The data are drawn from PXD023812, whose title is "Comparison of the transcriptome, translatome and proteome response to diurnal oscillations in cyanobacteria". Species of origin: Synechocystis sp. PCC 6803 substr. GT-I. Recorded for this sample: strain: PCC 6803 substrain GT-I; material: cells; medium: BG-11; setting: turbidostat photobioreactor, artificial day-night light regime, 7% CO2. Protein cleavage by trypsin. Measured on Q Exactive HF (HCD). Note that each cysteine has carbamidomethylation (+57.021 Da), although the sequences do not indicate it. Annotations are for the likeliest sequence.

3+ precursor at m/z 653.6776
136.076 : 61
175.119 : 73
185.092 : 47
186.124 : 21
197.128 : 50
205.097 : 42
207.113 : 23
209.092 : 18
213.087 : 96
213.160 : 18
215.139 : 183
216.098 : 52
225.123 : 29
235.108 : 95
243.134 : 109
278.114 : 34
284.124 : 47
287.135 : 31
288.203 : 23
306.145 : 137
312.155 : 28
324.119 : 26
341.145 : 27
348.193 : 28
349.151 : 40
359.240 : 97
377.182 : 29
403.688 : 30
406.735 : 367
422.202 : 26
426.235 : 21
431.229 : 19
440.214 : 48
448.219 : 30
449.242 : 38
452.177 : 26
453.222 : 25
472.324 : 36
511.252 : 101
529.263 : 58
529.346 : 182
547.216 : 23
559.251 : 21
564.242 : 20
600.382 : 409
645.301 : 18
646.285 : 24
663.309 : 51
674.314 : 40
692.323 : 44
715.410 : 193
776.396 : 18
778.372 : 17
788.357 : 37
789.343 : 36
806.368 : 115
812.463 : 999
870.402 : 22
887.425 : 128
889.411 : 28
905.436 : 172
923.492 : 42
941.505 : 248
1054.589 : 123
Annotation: 175.119 is y1 +R | 288.203 is y2 +L | 359.240 is y3 +A | 472.324 is y4 +I | 529.346 is y5 +G | 600.382 is y6 +A | 715.410 is y7 +D | 812.463 is y8 +P | 406.735 is y8++ | 941.505 is y9 +E | 1054.589 is y10 +L | 243.134 is b2 +EI | 529.263 is b5 +SQA | 692.323 is b6 +Y | 806.368 is b7 +N | 905.436 is b8 +V | 923.492 is y9-H2O | 225.123 is b2-H2O | 312.155 is b3-H2O | 440.214 is b4-H2O | 511.252 is b5-H2O | 674.314 is b6-H2O | 788.357 is b7-H2O | 789.343 is b7-NH3 | 887.425 is b8-H2O | 215.139 is a2 | 778.372 is a7 | 185.092 is int(PD-CO) | 207.113 is int(AY-CO) | 213.087 is int(PD) | 213.160 is int(VL) | 216.098 is int(SQ) | 235.108 is int(AY) | 278.114 is int(YN) | 284.124 is int(PDA) | 287.135 is int(SQA) | 341.145 is int(PDAG) | 349.151 is int(AYN) | 377.182 is int(YNV) | 448.219 is int(AYNV) | 136.076 is Imm-Y
ID: EISQAYNVLEPDAGIALR [very strong]
Mods: none
Calculated monoisotopic mass: 1958.0109 Da
Mass error: +0.0 ppm
Intensity explained: 86%
Bonds covered: 14 of 17
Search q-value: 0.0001
Protein's organism: Synechocystis sp.
Neutral mass: 1958.011 Da
Residues the ladder does not order: E1-I2, S3-A5